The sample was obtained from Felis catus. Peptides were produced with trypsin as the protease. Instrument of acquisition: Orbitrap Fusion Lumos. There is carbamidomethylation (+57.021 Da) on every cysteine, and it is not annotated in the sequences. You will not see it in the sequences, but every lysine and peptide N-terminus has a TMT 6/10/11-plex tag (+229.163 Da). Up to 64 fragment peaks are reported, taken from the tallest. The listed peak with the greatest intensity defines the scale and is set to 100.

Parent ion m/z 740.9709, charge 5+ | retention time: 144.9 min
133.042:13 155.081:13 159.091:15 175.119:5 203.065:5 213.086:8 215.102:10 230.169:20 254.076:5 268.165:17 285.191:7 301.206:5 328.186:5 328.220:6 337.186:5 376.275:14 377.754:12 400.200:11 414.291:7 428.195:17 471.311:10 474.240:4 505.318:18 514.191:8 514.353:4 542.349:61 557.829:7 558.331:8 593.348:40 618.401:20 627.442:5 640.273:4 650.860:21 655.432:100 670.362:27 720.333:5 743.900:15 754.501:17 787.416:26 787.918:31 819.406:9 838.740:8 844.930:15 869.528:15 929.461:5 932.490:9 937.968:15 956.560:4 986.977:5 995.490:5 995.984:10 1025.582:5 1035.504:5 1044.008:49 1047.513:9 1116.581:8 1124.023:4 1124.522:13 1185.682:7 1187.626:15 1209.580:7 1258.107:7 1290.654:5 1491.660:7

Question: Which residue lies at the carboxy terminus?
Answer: The residue is arginine (R).

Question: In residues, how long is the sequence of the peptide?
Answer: The peptide is 30 residues long.

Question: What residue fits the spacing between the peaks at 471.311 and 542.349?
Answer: The gap is 71.038, which matches alanine (A), residue mass 71.037.

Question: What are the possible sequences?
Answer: {"ALGALVDSCAPGLCPDWDSWDASKPVNNAR": 0.99}

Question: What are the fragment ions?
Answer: imm C(cam) 133.042 | internal-PG 155.081 | imm W 159.091 | y1 175.119 | internal-DS 203.065 | internal-PD 213.086 | internal-VD 215.102 | intact tag 230.169 | internal-PGL 268.165 | b1 301.206 | internal-LVD 328.186 | b2 414.291 | internal-PGLC 428.195 | b3 471.311 | y4 474.240 | internal-PDWD 514.191 | a4 514.353 | b4 542.349 | y8 2+ 557.829 | y8 2+ 13C 558.331 | y9 2+ 593.348 | a5 627.442 | internal-PGLCPD 640.273 | y10 2+ 650.860 | b5 655.432 | y6 670.362 | y11 2+ 743.900 | b6 754.501 | y12 2+ 787.416 | y12 2+ 13C 787.918 | y20 3+ 838.740 | y13 2+ 844.930 | b7 869.528 | y14-NH3 2+ 929.461 | y14 2+ 937.968 | b8 956.560 | y15-NH3 2+ 986.977 | y15 2+ 995.490 | y15 2+ 13C 995.984 | y16-NH3 2+ 1035.504 | y16 2+ 1044.008 | b9 1116.581 | y17 2+ 1124.023 | y9 1185.682 | b10 1187.626

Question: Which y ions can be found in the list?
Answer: y1, y4, y6, y8, y9, y10, y11, y12, y13, y14, y15, y16, y17 and y20.

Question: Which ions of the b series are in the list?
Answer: b1, b2, b3, b4, b5, b6, b7, b8, b9 and b10.